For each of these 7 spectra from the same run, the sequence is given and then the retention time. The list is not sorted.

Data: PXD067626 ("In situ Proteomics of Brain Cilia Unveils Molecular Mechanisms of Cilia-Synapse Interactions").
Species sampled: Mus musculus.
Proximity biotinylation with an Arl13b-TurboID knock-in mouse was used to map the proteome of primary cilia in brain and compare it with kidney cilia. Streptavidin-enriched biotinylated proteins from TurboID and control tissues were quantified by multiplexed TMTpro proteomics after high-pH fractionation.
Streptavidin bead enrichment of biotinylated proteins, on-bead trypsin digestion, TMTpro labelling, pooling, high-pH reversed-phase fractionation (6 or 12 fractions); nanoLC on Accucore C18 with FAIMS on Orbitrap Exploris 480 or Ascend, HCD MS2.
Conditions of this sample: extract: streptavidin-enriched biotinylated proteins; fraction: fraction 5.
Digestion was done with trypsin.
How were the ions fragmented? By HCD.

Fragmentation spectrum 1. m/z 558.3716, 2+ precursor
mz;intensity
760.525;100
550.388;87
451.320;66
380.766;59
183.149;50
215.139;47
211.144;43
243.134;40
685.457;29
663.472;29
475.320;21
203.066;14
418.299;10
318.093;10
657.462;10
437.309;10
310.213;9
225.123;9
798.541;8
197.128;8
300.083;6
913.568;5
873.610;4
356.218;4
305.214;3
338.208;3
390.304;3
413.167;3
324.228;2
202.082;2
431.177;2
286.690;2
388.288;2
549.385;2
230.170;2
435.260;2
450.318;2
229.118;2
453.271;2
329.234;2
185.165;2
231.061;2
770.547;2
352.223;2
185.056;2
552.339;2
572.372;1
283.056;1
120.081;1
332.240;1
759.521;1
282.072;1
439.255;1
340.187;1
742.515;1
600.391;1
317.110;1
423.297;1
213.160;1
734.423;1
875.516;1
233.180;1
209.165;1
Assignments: 183.149: internal-LP-28; 185.165: internal-LV-28; 211.144: internal-LP; 213.160: internal-LV; 215.139: a2; 225.123: b2-18; 243.134: b2; 305.214: intact tag; 310.213: internal-PLV; 324.228: internal-ILP; 338.208: b3-18; 356.218: b3; 380.766: y4^2+; 423.297: internal-LPLV; 435.260: b4-18; 437.309: y5^2+; 451.320: y1; 453.271: b4; 550.388: y2; 663.472: y3; 742.515: y4-18; 760.525: y4; 873.610: y5
Leading candidate: EILPLVK(+304.21) (secure)
tR = 62.7 min

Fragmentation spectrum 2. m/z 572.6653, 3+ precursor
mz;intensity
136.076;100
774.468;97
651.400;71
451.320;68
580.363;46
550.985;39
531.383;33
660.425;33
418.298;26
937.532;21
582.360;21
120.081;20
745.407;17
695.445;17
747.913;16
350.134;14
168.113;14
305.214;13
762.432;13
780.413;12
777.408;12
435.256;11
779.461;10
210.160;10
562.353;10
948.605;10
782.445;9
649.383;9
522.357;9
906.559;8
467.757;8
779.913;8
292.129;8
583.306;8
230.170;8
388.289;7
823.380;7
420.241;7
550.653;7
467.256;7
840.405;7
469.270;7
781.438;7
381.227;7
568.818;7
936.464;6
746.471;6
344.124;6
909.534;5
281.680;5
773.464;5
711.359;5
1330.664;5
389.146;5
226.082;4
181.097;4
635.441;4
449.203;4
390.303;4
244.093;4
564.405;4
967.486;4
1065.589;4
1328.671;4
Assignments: 136.076: imm(Y); 226.082: internal-EN-18; 244.093: internal-EN; 281.680: y2-18^2+; 292.129: internal-YQ; 305.214: intact tag; 381.227: y4-18^2+; 390.303: a1; 418.298: b1; 451.320: y1; 531.383: b2; 562.353: y2-18; 580.363: y2; 651.400: y3; 660.425: b3; 746.471: a4; 762.432: y4-17; 774.468: b4; 779.461: y4; 909.534: a5; 937.532: b5; 1065.589: b6
Leading candidate: (+304.21)-ILENYQAEK(+304.21) (secure)
tR = 54.0 min

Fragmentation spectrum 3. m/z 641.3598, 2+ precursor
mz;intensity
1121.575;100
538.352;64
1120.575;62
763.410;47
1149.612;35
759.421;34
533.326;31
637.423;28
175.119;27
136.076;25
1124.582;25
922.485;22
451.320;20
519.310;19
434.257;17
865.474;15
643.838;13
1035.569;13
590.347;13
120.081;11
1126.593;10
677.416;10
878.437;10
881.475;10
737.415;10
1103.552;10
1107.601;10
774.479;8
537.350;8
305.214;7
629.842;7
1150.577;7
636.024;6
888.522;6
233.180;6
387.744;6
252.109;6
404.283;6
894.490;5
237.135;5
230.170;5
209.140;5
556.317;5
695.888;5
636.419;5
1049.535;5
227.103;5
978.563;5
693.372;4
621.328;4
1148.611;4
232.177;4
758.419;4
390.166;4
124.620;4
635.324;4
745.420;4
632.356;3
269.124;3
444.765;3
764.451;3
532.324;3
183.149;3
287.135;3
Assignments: 120.081: imm(F); 175.119: y1; 287.135: y2-17; 305.214: intact tag; 404.283: b1; 519.310: b2; 590.347: b3; 632.356: precursor-18^2+; 737.415: b4; 763.410: y6; 865.474: b5; 878.437: y7; 978.563: b6; 1107.601: b7
Leading candidate: (+304.21)-VDAFQLER (secure)
tR = 51.4 min

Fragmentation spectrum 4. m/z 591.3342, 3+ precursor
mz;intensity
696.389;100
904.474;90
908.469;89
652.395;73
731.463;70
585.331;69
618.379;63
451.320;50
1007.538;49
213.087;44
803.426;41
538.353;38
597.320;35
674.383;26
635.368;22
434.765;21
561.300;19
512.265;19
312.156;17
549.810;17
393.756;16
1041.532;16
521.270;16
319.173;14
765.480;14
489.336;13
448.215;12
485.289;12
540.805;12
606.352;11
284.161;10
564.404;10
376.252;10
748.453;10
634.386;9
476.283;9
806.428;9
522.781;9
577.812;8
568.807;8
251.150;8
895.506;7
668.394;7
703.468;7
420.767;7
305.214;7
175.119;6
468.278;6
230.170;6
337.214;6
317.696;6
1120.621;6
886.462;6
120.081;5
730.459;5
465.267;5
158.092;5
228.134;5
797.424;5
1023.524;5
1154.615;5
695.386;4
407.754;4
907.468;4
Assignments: 158.092: y1-17; 175.119: y1; 251.150: internal-LH; 305.214: intact tag; 319.173: y3; 376.252: b1; 434.765: b5^2+; 448.215: y4; 476.283: b6-18^2+; 485.289: b6^2+; 489.336: b2; 512.265: y9-18^2+; 521.270: y9^2+; 540.805: b7-18^2+; 549.810: b7^2+; 561.300: y5; 568.807: y10-18^2+; 577.812: y10^2+; 585.331: precursor-18^3+; 606.352: b8^2+; 618.379: b3; 674.383: y6; 703.468: a4; 731.463: b4; 803.426: y7; 886.462: y8-18; 904.474: y8; 1023.524: y9-18; 1041.532: y9; 1154.615: y10
Leading candidate: (+304.21)-ALELHTELLESGR (secure)
tR = 63.1 min

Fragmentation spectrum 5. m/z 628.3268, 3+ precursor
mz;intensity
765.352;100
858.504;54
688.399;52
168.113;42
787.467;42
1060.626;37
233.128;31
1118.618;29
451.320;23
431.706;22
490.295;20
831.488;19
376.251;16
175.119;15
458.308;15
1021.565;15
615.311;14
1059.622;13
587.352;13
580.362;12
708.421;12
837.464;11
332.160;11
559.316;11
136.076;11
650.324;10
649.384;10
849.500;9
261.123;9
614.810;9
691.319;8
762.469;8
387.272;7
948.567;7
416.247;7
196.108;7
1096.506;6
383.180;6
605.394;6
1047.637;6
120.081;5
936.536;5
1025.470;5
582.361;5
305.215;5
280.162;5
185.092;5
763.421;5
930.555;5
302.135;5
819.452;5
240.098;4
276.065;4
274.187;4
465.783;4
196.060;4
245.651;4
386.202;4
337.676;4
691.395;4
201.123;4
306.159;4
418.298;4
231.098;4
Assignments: 136.076: imm(Y); 175.119: y1; 201.123: internal-VT; 231.098: internal-TE; 233.128: internal-PY-28; 261.123: internal-PY; 274.187: y2; 276.065: internal-C(+57.02)D; 302.135: internal-TEA; 305.215: intact tag; 332.160: internal-PYA; 376.251: b1; 387.272: y3; 458.308: y4; 490.295: b2; 587.352: y5; 650.324: b3; 688.399: y6; 765.352: b4; 787.467: y7; 858.504: y8; 1021.565: y9; 1025.470: b6; 1096.506: b7; 1118.618: y10
Leading candidate: (+304.21)-ANC(+57.02)DPYAVTEAIVR (secure)
tR = 62.3 min

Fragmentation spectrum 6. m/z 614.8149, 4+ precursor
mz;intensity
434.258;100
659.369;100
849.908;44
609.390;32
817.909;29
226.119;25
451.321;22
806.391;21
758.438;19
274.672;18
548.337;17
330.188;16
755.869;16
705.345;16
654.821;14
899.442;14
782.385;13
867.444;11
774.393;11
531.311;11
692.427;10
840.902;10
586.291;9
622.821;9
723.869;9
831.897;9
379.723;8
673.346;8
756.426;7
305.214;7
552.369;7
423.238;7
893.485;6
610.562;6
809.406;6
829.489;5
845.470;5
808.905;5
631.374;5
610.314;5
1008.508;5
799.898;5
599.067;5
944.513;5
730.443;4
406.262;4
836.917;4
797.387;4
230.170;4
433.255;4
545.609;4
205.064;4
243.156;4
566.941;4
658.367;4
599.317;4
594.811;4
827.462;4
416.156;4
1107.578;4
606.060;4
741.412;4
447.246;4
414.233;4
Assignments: 205.064: internal-M(+15.99)G; 226.119: internal-PQ; 305.214: intact tag; 406.262: a1; 416.156: internal-HYN(+0.98); 434.258: b1; 447.246: y5^2+; 451.321: y1; 531.311: b2; 552.369: y2; 566.941: y12^3+; 586.291: y7^2+; 609.390: y3; 610.314: precursor-18^4+; 610.562: precursor-17^4+; 622.821: y8-64^2+; 631.374: a3; 654.821: y8^2+; 659.369: b3; 673.346: y9-64^2+; 692.427: y4-64; 705.345: y9^2+; 723.869: y10-64^2+; 730.443: a4; 741.412: b4-17; 755.869: y10^2+; 756.426: y4; 758.438: b4; 774.393: y11-64^2+; 782.385: b11^2+; 797.387: y11-18^2+; 806.391: y11^2+; 817.909: y12-64^2+; 827.462: b5-18; 829.489: y5-64; 840.902: y12-18^2+; 845.470: b5; 849.908: y12^2+; 867.444: y13-64^2+; 893.485: y5; 899.442: y13^2+; 944.513: y6-64; 1008.508: y6; 1107.578: y7-64
Leading candidate: (+304.21)-EPQVSTTTHYN(+0.98)HM(+15.99)GTK(+304.21) (secure)
tR = 23.0 min

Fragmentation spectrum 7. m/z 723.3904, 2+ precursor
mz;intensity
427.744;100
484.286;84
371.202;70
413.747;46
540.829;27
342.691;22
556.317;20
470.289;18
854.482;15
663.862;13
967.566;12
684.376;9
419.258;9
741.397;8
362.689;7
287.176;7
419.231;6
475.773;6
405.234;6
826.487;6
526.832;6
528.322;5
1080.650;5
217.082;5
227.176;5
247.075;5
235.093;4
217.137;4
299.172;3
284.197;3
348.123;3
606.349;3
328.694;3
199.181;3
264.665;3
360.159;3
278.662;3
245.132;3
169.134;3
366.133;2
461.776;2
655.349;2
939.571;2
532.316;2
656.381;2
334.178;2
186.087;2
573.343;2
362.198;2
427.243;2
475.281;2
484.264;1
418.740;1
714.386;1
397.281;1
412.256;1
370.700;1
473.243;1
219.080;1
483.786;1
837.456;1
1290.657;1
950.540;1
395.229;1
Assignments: 186.087: internal-QG; 199.181: internal-LL-28; 217.082: y2-18; 217.137: internal-LM-28; 219.080: internal-MD-28; 227.176: internal-LL; 235.093: y2; 245.132: internal-LM; 247.075: internal-MD; 284.197: internal-GLL; 299.172: internal-QGL; 348.123: y3-18; 360.159: internal-LMD; 366.133: y3; 397.281: internal-GLLL; 412.256: internal-QGLL; 418.740: b5-18^2+; 419.231: b5-17^2+; 419.258: b1; 427.744: b5^2+; 473.243: internal-LLMD; 475.281: b6-18^2+; 475.773: b6-17^2+; 484.286: b6^2+; 528.322: a2; 532.316: b7-17^2+; 540.829: b7^2+; 556.317: b2; 606.349: b8^2+; 655.349: b9-17^2+; 656.381: a3; 663.862: b9^2+; 684.376: b3; 714.386: precursor-18^2+; 741.397: b4; 826.487: a5; 837.456: b5-17; 854.482: b5; 939.571: a6; 950.540: b6-17; 967.566: b6; 1080.650: b7
Leading candidate: (+304.21)-NHQGLLLMDT (secure)
tR = 57.8 min